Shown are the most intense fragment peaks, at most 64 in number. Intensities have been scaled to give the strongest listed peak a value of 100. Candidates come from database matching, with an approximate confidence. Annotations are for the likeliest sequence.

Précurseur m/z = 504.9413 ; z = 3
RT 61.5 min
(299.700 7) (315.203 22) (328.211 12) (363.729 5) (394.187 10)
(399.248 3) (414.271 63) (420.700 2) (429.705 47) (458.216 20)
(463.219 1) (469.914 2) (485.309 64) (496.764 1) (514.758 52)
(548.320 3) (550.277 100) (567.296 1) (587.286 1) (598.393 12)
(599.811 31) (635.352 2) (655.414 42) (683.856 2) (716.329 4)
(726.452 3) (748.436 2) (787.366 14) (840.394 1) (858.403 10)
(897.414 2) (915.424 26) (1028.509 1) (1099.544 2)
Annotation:
485.309 y5
414.271 y4
655.414 y7
915.424 b10
315.203 y3
787.366 b8
328.211 y7^2
598.393 y6
858.403 b9
299.700 y6^2
363.729 y8^2
716.329 b7
399.248 y9^2
726.452 y8
897.414 b10-18
1099.544 b12
587.286 b6
1028.509 b11
840.394 b9-18
First choice: SPSAMLEAAGIAVPAK 0.95
PTMs: none
Calculated mass: 1511.8018 Da
Explained intensity: 52%
Backbone bonds with an ion: 8 of 15
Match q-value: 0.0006
Precursor neutral mass: 1511.802 Da

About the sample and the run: The sample material stems from Salmonella enterica subsp. enterica serovar Typhimurium str. LT2. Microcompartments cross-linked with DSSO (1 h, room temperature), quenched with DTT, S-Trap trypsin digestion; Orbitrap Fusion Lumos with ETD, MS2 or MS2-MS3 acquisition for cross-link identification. The sample: strain: LT2; treatment: DSSO cross-linker. Digestion of the proteins employed trypsin. How were the spectra acquired? On Orbitrap Fusion Lumos, using CID.